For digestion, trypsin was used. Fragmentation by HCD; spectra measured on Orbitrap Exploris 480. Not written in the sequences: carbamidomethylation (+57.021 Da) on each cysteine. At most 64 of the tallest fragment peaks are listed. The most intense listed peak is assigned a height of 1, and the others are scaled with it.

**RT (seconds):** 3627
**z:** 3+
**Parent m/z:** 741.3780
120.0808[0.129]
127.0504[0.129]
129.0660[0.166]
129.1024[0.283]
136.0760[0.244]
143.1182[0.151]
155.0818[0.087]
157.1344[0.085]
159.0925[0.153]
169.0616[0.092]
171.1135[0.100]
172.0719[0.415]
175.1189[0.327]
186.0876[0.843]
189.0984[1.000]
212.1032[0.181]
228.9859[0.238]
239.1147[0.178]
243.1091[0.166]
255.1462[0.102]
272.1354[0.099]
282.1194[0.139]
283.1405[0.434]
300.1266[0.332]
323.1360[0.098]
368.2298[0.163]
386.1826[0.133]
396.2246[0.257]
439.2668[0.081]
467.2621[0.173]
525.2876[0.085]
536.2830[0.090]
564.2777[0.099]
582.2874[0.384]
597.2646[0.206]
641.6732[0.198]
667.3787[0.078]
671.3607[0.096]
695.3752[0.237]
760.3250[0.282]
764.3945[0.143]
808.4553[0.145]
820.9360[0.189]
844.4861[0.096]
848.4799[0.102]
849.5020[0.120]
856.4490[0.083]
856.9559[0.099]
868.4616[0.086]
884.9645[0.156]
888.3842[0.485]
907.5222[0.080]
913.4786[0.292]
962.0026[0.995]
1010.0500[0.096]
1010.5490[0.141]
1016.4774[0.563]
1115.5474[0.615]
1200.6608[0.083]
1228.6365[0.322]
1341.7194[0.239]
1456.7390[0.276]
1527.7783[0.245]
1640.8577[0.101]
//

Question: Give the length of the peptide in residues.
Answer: It contains 22 residues.

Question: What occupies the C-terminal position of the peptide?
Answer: Residue: arginine (R).

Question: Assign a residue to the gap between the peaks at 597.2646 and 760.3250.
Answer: The difference is 163.0604, which corresponds to tyrosine (Y), residue mass 163.0633.

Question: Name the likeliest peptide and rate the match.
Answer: GGGQPGGALADLIVKQYGSYDR [very high, 99%]

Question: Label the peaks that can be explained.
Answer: 129.0660 -> int(GA); 136.0760 -> immonium Y; 155.0818 -> int(PG); 172.0719 -> b(3); 175.1189 -> y(1); 186.0876 -> int(GQ); 212.1032 -> int(PGG); 243.1091 -> int(GGQ); 272.1354 -> y(2)-H2O; 282.1194 -> b(4)-H2O; 283.1405 -> int(GQP); 300.1266 -> b(4); 396.2246 -> int(PGGAL); 467.2621 -> int(PGGALA); 597.2646 -> y(5); 671.3607 -> y(11)²⁺; 760.3250 -> y(6); 764.3945 -> y(13)²⁺; 820.9360 -> y(14)²⁺; 856.4490 -> y(15)²⁺; 856.9559 -> y(15)²⁺ 13C; 884.9645 -> y(16)²⁺; 888.3842 -> y(7); 913.4786 -> y(17)²⁺; 962.0026 -> y(18)²⁺; 1016.4774 -> y(8); 1115.5474 -> y(9); 1228.6365 -> y(10); 1341.7194 -> y(11); 1456.7390 -> y(12); 1527.7783 -> y(13); 1640.8577 -> y(14)

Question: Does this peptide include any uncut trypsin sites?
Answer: Missed cleavages: 1; C-terminal to K15.

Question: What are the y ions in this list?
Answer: y1, y5, y6, y7, y8, y9, y10, y11, y12, y13, y14, y15, y16, y17 and y18.

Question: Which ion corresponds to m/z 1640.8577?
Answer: You are looking at y(14) at m/z 1640.8577, which corresponds to the last 14 residues (LADLIVKQYGSYDR), charge 1+.

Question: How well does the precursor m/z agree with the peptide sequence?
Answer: The theoretical m/z is 741.3782, which gives an error of -0.3 ppm.